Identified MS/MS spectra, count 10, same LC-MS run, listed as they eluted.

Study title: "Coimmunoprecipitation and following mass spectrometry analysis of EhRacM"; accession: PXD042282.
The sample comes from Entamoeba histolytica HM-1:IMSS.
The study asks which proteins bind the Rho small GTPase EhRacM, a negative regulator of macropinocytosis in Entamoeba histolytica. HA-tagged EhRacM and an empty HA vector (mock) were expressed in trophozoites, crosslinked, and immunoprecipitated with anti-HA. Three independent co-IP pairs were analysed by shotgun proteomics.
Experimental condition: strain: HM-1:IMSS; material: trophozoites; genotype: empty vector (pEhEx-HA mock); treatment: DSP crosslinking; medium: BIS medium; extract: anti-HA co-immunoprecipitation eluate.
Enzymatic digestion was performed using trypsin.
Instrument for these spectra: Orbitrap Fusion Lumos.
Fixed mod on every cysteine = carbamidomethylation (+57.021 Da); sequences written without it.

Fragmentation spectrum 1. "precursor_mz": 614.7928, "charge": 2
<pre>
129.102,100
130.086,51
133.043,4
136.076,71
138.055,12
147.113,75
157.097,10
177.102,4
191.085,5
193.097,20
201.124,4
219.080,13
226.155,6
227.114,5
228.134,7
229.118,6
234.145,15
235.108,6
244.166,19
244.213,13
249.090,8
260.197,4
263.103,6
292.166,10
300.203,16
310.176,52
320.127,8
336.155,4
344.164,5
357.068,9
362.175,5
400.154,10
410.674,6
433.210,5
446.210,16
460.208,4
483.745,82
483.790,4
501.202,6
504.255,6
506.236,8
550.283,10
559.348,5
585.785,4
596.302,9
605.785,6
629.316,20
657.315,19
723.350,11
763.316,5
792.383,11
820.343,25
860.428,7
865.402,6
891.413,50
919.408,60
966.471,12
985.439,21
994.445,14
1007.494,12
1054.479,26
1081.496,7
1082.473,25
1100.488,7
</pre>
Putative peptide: FDSRPCGVYK (0.99)
Elemental formula: C54H81N15O16S
Calculated monoisotopic mass: 1227.5706 Da
Intensity explained: 64%
Order not shown by the fragments: F1-D2, S3-R4, P5-C6
Peak assignments: 129.102 is y1-H2O | 130.086 is y1-NH3 | 133.043 is imm(C(cam)) | 136.076 is imm(Y) | 147.113 is y1 | 157.097 is internal GV | 235.108 is a2 | 263.103 is b2 | 292.166 is y2-H2O | 310.176 is y2 | 362.175 is y6 2+ | 410.674 is b7 2+ | 460.208 is b8 2+ | 483.745 is y8 2+ | 506.236 is b4 | 605.785 is parent-H2O 2+ | 723.350 is y6 | 763.316 is b6 | 820.343 is b7 | 891.413 is a8 | 919.408 is b8 | 1054.479 is a9 | 1082.473 is b9

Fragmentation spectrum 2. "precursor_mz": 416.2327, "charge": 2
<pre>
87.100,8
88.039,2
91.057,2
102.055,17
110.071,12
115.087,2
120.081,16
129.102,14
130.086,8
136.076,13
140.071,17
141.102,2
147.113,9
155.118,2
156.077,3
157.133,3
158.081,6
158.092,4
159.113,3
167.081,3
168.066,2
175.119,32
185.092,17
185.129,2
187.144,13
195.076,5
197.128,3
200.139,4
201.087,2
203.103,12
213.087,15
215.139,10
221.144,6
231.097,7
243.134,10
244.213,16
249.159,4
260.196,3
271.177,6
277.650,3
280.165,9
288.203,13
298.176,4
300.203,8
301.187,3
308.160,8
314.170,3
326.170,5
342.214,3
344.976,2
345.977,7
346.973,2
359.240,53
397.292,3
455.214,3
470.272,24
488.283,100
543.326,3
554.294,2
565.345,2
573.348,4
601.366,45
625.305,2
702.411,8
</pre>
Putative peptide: ETIEALR (0.99)
Elemental formula: C35H62N10O13
Calculated monoisotopic mass: 830.4498 Da
Intensity explained: 63%
Order not shown by the fragments: none
Peak assignments: 102.055 is a1 | 157.133 is internal AL-CO | 158.092 is y1-NH3 | 175.119 is y1 | 185.129 is internal AL | 187.144 is internal TI-CO | 197.128 is internal TI-H2O | 201.087 is internal EA | 203.103 is a2 | 213.087 is b2-H2O | 215.139 is internal TI | 231.097 is b2 | 243.134 is internal IE | 271.177 is y2-NH3 | 288.203 is y2 | 301.187 is y5 2+ | 314.170 is internal IEA | 326.170 is b3-H2O | 342.214 is y3-NH3 | 359.240 is y3 | 455.214 is b4-H2O | 470.272 is y4-H2O | 488.283 is y4 | 601.366 is y5 | 702.411 is y6

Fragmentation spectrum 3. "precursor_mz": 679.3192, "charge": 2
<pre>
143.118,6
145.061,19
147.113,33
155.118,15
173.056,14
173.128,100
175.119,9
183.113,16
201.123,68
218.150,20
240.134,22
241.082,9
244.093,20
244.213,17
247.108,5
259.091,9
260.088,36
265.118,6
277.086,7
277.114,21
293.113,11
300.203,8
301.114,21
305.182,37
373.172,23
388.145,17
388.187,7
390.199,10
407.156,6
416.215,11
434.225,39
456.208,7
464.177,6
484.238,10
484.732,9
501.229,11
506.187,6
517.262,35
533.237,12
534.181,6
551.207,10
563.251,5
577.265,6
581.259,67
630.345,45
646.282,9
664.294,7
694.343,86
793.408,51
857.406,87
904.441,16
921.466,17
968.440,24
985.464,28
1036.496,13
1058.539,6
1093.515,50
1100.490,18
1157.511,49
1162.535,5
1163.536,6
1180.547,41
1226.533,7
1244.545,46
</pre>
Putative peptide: LSGDQYLM[Oxidation]ESAK (0.99)
Elemental formula: C57H92N14O22S
Calculated monoisotopic mass: 1356.6231 Da
Intensity explained: 84%
Order not shown by the fragments: none
Peak assignments: 145.061 is internal SG | 147.113 is y1 | 173.056 is internal GD | 173.128 is a2 | 183.113 is b2-H2O | 201.123 is b2 | 218.150 is y2 | 240.134 is b3-H2O | 244.093 is internal DQ | 260.088 is internal SGD | 277.086 is internal M[Oxidation]E | 301.114 is internal GDQ | 305.182 is y3 | 373.172 is b4 | 388.145 is internal SGDQ | 407.156 is internal DQY | 416.215 is y4-H2O | 434.225 is y4 | 464.177 is internal GDQY | 501.229 is b5 | 517.262 is y5-CH4SO | 563.251 is y5-H2O | 581.259 is y5 | 630.345 is y6-CH4SO | 646.282 is b6-H2O | 664.294 is b6 | 694.343 is y6 | 793.408 is y7-CH4SO | 857.406 is y7 | 921.466 is y8-CH4SO | 968.440 is y8-NH3 | 985.464 is y8 | 1036.496 is y9-CH4SO | 1093.515 is y10-CH4SO | 1100.490 is y9 | 1157.511 is y10 | 1180.547 is y11-CH4SO | 1226.533 is y11-H2O | 1244.545 is y11

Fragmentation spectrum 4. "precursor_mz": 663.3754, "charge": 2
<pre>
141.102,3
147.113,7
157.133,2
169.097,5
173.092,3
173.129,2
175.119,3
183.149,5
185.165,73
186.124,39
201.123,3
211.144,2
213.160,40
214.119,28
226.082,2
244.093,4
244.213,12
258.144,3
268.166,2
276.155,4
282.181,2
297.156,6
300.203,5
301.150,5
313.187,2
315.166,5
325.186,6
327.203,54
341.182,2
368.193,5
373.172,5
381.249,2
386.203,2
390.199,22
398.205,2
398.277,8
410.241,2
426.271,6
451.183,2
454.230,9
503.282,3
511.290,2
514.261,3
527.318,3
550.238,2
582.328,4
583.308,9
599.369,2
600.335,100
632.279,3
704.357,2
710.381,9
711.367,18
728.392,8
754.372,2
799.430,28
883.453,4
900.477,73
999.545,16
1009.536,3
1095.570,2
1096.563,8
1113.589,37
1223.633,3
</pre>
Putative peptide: LVNVTAQPINEK (0.99)
Elemental formula: C58H100N16O19
Calculated monoisotopic mass: 1324.7351 Da
Intensity explained: 91%
Order not shown by the fragments: L1-V2
Peak assignments: 147.113 is y1 | 173.092 is internal TA | 173.129 is internal VT-CO | 183.149 is internal PI-CO | 185.165 is a2 | 186.124 is internal VN-CO | 201.123 is internal VT | 211.144 is internal PI | 213.160 is b2 | 214.119 is internal VN | 226.082 is internal NE-H2O | 244.093 is internal NE | 258.144 is y2-H2O | 276.155 is y2 | 297.156 is internal AQP | 301.150 is internal TAQ | 313.187 is internal VNV | 315.166 is internal NVT | 325.186 is internal PIN | 327.203 is b3 | 373.172 is y3-NH3 | 386.203 is internal NVTA | 390.199 is y3 | 398.205 is internal TAQP | 398.277 is a4 | 410.241 is internal AQPI | 426.271 is b4 | 454.230 is internal PINE | 503.282 is y4 | 527.318 is b5 | 582.328 is y5-H2O | 583.308 is y5-NH3 | 600.335 is y5 | 710.381 is y6-H2O | 711.367 is y6-NH3 | 728.392 is y6 | 799.430 is y7 | 883.453 is y8-NH3 | 900.477 is y8 | 999.545 is y9 | 1095.570 is y10-H2O | 1096.563 is y10-NH3 | 1113.589 is y10

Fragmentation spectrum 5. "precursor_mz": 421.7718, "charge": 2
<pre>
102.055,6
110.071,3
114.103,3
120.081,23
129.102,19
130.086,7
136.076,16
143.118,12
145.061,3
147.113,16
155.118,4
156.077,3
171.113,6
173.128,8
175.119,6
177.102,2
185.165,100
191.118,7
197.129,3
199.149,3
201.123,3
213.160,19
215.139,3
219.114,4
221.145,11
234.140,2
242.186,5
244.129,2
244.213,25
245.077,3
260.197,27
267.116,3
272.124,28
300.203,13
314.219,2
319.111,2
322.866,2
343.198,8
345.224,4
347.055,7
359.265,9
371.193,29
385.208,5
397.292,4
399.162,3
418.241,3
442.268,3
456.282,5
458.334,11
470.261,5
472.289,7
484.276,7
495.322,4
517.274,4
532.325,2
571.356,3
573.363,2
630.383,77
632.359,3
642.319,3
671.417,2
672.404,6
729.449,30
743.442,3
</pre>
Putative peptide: LVGDVVLK (0.99)
Elemental formula: C39H71N9O11
Calculated monoisotopic mass: 841.5273 Da
Intensity explained: 60%
Order not shown by the fragments: none
Peak assignments: 129.102 is y1-H2O | 130.086 is y1-NH3 | 147.113 is y1 | 185.165 is a2 | 213.160 is b2 | 242.186 is a3 | 260.197 is y2 | 272.124 is internal VGD | 359.265 is y3 | 371.193 is internal VGDV | 385.208 is b4 | 456.282 is a5 | 458.334 is y4 | 484.276 is b5 | 573.363 is y5 | 630.383 is y6 | 729.449 is y7

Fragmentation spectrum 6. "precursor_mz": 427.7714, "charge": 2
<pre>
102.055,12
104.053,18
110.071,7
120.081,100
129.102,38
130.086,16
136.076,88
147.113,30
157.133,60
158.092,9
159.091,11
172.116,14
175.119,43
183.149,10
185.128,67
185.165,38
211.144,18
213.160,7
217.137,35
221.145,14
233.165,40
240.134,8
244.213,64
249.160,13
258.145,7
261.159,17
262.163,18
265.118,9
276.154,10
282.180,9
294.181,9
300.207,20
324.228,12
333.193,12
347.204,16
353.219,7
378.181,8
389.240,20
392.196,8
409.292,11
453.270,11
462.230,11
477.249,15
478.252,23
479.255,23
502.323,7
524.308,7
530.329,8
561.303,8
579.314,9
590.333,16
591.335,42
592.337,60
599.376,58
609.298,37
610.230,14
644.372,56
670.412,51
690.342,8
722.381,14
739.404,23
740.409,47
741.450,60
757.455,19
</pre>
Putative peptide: IAAPLLEK (0.99)
Elemental formula: C40H71N9O11
Calculated monoisotopic mass: 853.5273 Da
Intensity explained: 31%
Order not shown by the fragments: none
Peak assignments: 102.055 is imm(E) | 129.102 is y1-H2O | 130.086 is y1-NH3 | 147.113 is y1 | 157.133 is a2 | 185.128 is b2 | 240.134 is internal AAP | 258.145 is y2-H2O | 276.154 is y2 | 282.180 is internal APL | 324.228 is internal PLL | 353.219 is b4 | 389.240 is y3 | 453.270 is internal PLLE | 502.323 is y4 | 599.376 is y5 | 670.412 is y6 | 741.450 is y7

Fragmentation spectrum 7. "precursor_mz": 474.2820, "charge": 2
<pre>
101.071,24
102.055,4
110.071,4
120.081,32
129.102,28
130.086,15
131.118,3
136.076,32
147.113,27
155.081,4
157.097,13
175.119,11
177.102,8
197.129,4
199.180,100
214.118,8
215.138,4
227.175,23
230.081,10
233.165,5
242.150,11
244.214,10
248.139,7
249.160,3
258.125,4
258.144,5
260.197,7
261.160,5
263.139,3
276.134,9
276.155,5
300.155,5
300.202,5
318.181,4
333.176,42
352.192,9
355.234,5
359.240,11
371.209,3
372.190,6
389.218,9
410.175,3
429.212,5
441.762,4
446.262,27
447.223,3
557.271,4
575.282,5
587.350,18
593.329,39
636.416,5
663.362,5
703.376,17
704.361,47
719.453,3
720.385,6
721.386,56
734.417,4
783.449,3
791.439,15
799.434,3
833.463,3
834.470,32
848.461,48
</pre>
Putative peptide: LLQFIGEK (0.99)
Elemental formula: C45H74N10O12
Calculated monoisotopic mass: 946.5488 Da
Intensity explained: 67%
Order not shown by the fragments: none
Peak assignments: 101.071 is imm(Q) | 102.055 is imm(E) | 120.081 is imm(F) | 129.102 is y1-H2O | 130.086 is y1-NH3 | 147.113 is y1 | 199.180 is a2 | 227.175 is b2 | 233.165 is internal FI-CO | 242.150 is internal LQ | 248.139 is internal QF-CO | 258.144 is y2-H2O | 261.160 is internal FI | 276.134 is internal QF | 276.155 is y2 | 300.155 is internal IGE | 318.181 is internal FIG | 333.176 is y3 | 352.192 is y6-H2O 2+ | 355.234 is b3 | 389.218 is internal LQF | 446.262 is y4 | 447.223 is internal FIGE | 593.329 is y5 | 703.376 is y6-H2O | 704.361 is y6-NH3 | 721.386 is y6 | 834.470 is y7

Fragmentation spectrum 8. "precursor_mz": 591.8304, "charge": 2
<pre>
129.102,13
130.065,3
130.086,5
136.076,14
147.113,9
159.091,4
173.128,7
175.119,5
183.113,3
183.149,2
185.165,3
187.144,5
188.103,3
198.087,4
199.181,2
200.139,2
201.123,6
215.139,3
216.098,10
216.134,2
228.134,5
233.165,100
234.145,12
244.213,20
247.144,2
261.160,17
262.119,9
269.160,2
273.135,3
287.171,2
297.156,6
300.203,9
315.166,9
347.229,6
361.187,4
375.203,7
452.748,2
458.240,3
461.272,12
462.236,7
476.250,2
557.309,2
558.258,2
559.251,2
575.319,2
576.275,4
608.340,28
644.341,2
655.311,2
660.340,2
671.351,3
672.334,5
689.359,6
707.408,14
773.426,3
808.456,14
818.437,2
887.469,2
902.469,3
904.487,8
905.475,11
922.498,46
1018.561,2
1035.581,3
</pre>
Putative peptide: FINTVFNISK (0.99)
Elemental formula: C56H87N13O15
Calculated monoisotopic mass: 1181.6445 Da
Intensity explained: 78%
Order not shown by the fragments: none
Peak assignments: 129.102 is y1-H2O | 130.086 is y1-NH3 | 147.113 is y1 | 173.128 is internal TV-CO | 183.113 is internal TV-H2O | 188.103 is internal NT-CO | 198.087 is internal NT-H2O | 200.139 is internal IN-CO | 201.123 is internal TV | 216.098 is internal NT | 216.134 is y2-H2O | 228.134 is internal IN | 233.165 is a2 | 234.145 is y2 | 247.144 is internal VF | 261.160 is b2 | 262.119 is internal FN | 297.156 is internal NTV-H2O | 315.166 is internal NTV | 347.229 is y3 | 361.187 is internal VFN | 375.203 is b3 | 452.748 is y8-H2O 2+ | 458.240 is b4-H2O | 461.272 is y4 | 462.236 is internal NTVF | 476.250 is b4 | 557.309 is b5-H2O | 575.319 is b5 | 608.340 is y5 | 707.408 is y6 | 808.456 is y7 | 904.487 is y8-H2O | 905.475 is y8-NH3 | 922.498 is y8 | 1018.561 is y9-NH3 | 1035.581 is y9

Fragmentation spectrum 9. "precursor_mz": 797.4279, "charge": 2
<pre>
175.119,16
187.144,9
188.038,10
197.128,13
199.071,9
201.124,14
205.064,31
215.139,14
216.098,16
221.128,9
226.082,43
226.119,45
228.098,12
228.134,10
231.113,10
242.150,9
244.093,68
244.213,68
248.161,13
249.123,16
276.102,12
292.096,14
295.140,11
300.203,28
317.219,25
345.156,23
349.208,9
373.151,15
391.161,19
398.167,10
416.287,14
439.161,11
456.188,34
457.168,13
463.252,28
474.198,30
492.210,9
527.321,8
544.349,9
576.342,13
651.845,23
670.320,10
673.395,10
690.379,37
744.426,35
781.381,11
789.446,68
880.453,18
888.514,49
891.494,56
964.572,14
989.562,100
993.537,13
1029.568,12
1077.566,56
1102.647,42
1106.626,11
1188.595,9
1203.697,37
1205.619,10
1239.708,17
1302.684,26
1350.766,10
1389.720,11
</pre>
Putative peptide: ENFTLTVVNLNTTK (0.99)
Elemental formula: C70H116N18O24
Calculated monoisotopic mass: 1592.8410 Da
Intensity explained: 47%
Order not shown by the fragments: E1-N2, N9-L10, T13-K14
Peak assignments: 187.144 is internal TL-CO | 197.128 is internal TL-H2O | 201.124 is internal TV | 215.139 is internal TL | 216.098 is a2 | 221.128 is internal FT-CO | 226.082 is b2-H2O | 228.134 is internal NL | 231.113 is internal FT-H2O | 244.093 is b2 | 248.161 is y2 | 249.123 is internal FT | 349.208 is y3 | 373.151 is b3-H2O | 391.161 is b3 | 463.252 is y4 | 474.198 is b4-H2O | 492.210 is b4 | 690.379 is y6 | 789.446 is y7 | 888.514 is y8 | 989.562 is y9 | 1102.647 is y10 | 1203.697 is y11 | 1350.766 is y12
Probable co-eluting peptide: ETQGALIVYDITNR (2+, m/z 796.92): 175.119 is y1 | 781.381 is y6 | 880.453 is y7 | 993.537 is y8 | 1106.626 is y9

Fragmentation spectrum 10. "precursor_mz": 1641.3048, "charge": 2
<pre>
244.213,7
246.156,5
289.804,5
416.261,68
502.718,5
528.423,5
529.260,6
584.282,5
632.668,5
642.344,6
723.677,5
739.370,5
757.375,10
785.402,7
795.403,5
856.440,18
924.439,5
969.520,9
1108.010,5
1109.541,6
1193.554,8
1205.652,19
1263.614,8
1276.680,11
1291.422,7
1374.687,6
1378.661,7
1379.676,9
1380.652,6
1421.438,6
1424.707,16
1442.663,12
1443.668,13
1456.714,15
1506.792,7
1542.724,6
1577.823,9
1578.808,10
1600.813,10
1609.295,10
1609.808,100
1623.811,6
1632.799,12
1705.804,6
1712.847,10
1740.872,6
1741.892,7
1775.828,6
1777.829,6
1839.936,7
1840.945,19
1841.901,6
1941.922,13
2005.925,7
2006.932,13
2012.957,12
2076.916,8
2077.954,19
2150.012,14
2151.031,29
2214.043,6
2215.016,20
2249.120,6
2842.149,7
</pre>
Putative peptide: AIADTGLDVLVHATEAYVSVM[Oxidation]ANEYTDGLAR (0.99)
Elemental formula: C142H225N37O50S
Calculated monoisotopic mass: 3280.5922 Da
Intensity explained: 51%
Order not shown by the fragments: A1-G6, T14-E15, S19-M21, A22-N23, Y25-D27, G28-L29, A30-R31
Peak assignments: 246.156 is y2 | 416.261 is y4 | 529.260 is b6 | 642.344 is b7 | 739.370 is b8-H2O | 757.375 is b8 | 795.403 is y7 | 856.440 is b9 | 924.439 is y8 | 969.520 is b10 | 1109.541 is y10 | 1205.652 is b12 | 1276.680 is b13 | 1378.661 is y13-CH4SO | 1379.676 is y13-CH4SO M+1 | 1442.663 is y13 | 1443.668 is y13 M+1 | 1506.792 is b15 | 1577.823 is b16 | 1609.295 is parent-CH4SO 2+ | 1632.799 is parent-NH3 2+ | 1740.872 is b17 | 1775.828 is y16 | 1839.936 is b18 | 1941.922 is y18-CH4SO | 2005.925 is y18 | 2006.932 is y18 M+1 | 2012.957 is y19-CH4SO | 2076.916 is y19 | 2150.012 is y20-CH4SO | 2151.031 is y20-CH4SO M+1 | 2214.043 is y20